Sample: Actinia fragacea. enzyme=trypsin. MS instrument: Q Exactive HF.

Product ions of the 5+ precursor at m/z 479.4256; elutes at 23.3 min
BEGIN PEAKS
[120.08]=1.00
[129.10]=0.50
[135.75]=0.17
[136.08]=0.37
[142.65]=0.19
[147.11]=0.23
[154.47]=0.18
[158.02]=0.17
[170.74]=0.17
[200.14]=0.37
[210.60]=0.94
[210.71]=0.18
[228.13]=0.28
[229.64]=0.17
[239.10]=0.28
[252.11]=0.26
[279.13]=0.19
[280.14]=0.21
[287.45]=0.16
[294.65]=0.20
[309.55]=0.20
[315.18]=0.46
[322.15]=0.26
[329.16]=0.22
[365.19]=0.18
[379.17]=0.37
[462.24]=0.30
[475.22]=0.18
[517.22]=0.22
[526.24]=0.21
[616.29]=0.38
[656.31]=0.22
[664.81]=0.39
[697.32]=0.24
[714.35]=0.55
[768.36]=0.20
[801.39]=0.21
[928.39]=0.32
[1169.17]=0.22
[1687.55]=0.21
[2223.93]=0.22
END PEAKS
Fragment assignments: [(322.15, "y2"), (379.17, "y3"), (526.24, "y4"), (252.11, "b2"), (517.22, "b5"), (616.29, "b6"), (365.19, "b7(2+)"), (664.81, "b12(2+)"), (714.35, "b13(2+)"), (315.18, "y3-CH4SO"), (462.24, "y4-CH4SO"), (656.31, "b12-NH3(2+)"), (228.13, "internal AGV"), (120.08, "imm. F")]
Peptide call: NHHAGVIC[Carbamidomethyl]ERPGVNDPNFGM[Oxidation]R
Certainty: 90%
Molecular formula: C99H153N35O31S2
Monoisotopic mass: 2392.0913 Da
Precursor mass error: +0.1 ppm
Matched intensity: 42%
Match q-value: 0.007
Observed mass: 2392.092 Da